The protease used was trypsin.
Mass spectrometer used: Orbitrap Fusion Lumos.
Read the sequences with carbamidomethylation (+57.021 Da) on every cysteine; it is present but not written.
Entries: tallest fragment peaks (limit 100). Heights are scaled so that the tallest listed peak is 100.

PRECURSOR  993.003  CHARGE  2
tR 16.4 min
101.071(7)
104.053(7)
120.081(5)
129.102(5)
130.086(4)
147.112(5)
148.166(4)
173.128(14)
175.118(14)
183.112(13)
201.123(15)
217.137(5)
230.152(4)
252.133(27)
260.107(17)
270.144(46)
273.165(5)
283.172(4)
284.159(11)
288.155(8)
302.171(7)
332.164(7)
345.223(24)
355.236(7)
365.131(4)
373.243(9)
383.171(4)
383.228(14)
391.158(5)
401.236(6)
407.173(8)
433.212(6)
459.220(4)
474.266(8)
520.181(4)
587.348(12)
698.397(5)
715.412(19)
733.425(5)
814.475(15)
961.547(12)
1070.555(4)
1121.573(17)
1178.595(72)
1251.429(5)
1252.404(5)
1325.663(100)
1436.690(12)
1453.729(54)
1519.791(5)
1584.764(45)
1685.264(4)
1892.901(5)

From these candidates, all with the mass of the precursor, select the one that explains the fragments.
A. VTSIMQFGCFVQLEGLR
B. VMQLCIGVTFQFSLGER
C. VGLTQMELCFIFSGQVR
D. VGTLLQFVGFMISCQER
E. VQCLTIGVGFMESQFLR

Selected: A, VTSIMQFGCFVQLEGLR. Matched b and y ions stand at 15 for A, 2 for B, 1 for C, 1 for D and 1 for E.

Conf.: 0.99
What each peak is:
| m/z | ion |
|---|---|
| 101.071 | immonium Q |
| 104.053 | immonium M |
| 120.081 | immonium F |
| 173.128 | a2 |
| 175.118 | y1 |
| 183.112 | b2-H2O |
| 201.123 | b2 |
| 260.107 | int(MQ) |
| 270.144 | b3-H2O |
| 284.159 | int(TSI-H2O) |
| 288.155 | b3 |
| 302.171 | int(TSI) |
| 332.164 | int(SIM) |
| 345.223 | y3 |
| 373.243 | a4 |
| 383.228 | b4-H2O |
| 401.236 | b4 |
| 407.173 | int(MQF) |
| 433.212 | int(TSIM) |
| 474.266 | y4 |
| 587.348 | y5 |
| 715.412 | y6 |
| 814.475 | y7 |
| 961.547 | y8 |
| 1121.573 | y9 |
| 1178.595 | y10 |
| 1325.663 | y11 |
| 1436.690 | y12-NH3 |
| 1453.729 | y12 |
| 1584.764 | y13 |